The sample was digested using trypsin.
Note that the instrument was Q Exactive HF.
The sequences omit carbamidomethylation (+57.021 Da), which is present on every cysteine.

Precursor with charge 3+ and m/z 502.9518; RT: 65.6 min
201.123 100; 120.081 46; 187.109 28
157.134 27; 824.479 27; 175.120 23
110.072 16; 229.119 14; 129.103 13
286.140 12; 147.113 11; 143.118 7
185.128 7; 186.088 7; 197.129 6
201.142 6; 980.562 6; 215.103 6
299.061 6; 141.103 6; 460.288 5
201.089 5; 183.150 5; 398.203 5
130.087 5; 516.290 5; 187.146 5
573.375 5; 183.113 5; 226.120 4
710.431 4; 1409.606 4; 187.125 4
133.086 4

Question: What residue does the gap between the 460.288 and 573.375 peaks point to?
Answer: A gap of 113.087 fits leucine or isoleucine (L/I), residue mass 113.084.

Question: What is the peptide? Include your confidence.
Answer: DLGAGLGVGGHLTALR
Assignment confidence: secure, 99%

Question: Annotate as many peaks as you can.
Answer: {"y1": 175.12, "y4": 460.29, "y5": 573.38, "y6": 710.43, "y8": 824.48, "y10": 980.56, "b2": 229.12, "b3": 286.14, "a2": 201.12, "internal-AL-CO": 157.13, "internal-AL": 185.13, "internal-GAG": 186.09, "imm. H": 110.07}

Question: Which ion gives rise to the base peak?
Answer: At m/z 201.123 the ion is a2, which denotes the first 2 residues (DL), charge 1+, minus CO.

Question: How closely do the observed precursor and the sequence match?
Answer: The error is +1.4 ppm, given a calculated m/z of 502.9511.

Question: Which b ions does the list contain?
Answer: b2 and b3.